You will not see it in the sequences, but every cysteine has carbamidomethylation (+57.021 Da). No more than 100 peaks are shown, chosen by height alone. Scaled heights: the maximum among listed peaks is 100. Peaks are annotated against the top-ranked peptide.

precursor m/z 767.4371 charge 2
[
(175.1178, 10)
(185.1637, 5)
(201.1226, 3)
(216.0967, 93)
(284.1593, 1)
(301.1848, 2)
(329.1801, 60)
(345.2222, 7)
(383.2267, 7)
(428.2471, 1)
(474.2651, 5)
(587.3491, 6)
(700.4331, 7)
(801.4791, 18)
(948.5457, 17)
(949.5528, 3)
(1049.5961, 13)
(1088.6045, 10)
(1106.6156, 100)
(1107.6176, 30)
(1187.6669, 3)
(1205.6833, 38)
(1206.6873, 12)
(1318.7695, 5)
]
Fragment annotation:
y1	175.12
y3	345.22
y4	474.27
y5	587.35
y6	700.43
y7	801.48
y8	948.55
y9	1049.60
y10	1106.62
y11	1205.68
y12	1318.77
b2	216.10
b3	329.18
b4	428.25
y10-18	1088.60
y11-18	1187.67
a3	301.18
y8 isotope	949.55
y10 isotope	1107.62
y11 isotope	1206.69
ID: TNLVGTFTLLEAVR - 0.99
Modifications: none
Calculated monoisotopic mass: 1532.8562 Da
Error: +2.2 ppm
Bonds covered: 11 of 13
Termini: one end was not made by the enzyme
Stretches of unproven order: T1-N2, A12-V13

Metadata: Conditions of this sample: organism: Homo sapiens; material: dental calculus (ancient). Enzymatic digestion was performed using trypsin. Spectra were acquired on Q Exactive HF.